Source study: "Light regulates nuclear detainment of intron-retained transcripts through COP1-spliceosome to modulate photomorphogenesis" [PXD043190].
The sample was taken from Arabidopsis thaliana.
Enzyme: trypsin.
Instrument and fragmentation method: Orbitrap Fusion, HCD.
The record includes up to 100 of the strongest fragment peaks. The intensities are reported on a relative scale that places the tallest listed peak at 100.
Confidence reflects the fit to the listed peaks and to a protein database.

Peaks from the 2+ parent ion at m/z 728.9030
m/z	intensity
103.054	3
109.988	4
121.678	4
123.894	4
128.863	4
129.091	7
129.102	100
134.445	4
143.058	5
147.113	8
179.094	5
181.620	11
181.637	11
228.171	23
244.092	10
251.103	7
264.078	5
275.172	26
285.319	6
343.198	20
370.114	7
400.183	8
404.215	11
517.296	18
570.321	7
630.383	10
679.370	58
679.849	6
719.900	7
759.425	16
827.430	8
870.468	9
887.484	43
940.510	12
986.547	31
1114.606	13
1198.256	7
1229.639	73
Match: VKDQVQEILEGAK [very high]
PTMs: none
Molecular formula: C63H109N17O22
Monoisotopic mass: 1455.7933 Da
Error: -1.3 ppm
Bond coverage: 11 of 12
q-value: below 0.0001
Neutral mass: 1455.791 Da
Order not fixed by the main ion series: G11-A12
Identified fragments: 129.102 (y1-H2O) | 147.113 (y1) | 228.171 (b2) | 244.092 (internal DQ) | 275.172 (y3) | 343.198 (b3) | 404.215 (y4) | 517.296 (y5) | 570.321 (b5) | 630.383 (y6) | 679.370 (y12^2+) | 719.900 (p-H2O^2+) | 759.425 (y7) | 827.430 (b7) | 887.484 (y8) | 940.510 (b8) | 986.547 (y9) | 1114.606 (y10) | 1229.639 (y11)